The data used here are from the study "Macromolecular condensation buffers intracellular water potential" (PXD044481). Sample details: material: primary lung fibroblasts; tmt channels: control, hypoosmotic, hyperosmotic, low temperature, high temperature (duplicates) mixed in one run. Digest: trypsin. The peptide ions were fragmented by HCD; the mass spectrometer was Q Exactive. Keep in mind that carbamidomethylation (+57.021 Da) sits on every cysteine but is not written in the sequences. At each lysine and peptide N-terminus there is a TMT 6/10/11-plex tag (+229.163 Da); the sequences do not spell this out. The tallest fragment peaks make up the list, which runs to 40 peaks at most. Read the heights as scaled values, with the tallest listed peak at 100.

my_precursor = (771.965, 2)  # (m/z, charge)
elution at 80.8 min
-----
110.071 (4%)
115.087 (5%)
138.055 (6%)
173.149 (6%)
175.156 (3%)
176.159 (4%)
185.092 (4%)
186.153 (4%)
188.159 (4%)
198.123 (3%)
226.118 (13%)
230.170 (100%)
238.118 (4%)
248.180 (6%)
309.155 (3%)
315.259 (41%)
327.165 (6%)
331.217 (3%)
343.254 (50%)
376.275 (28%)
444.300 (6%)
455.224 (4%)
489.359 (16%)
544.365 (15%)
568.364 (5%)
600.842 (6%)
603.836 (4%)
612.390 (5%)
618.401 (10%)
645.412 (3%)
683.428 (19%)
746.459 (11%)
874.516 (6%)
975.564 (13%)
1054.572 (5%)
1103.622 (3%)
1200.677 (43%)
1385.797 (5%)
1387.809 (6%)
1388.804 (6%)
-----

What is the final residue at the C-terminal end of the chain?
Lysine, i.e. K.

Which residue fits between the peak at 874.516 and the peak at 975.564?
Observed 101.048, residue mass 101.048, matched to threonine (T).

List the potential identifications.
LPQTQQELK
Posterior probability: 0.99

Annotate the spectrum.
  198.123 PQ-28 internal
  226.118 PQ internal
  230.170 cleaved tag
  309.155 PQT-18 internal
  315.259 a1
  327.165 PQT internal
  343.254 b1
  376.275 y1
  455.224 PQTQ internal
  489.359 y2
  568.364 b3
  600.842 y8^2+
  618.401 y3
  746.459 y4
  874.516 y5
  975.564 y6
  1054.572 b7
  1103.622 y7
  1200.677 y8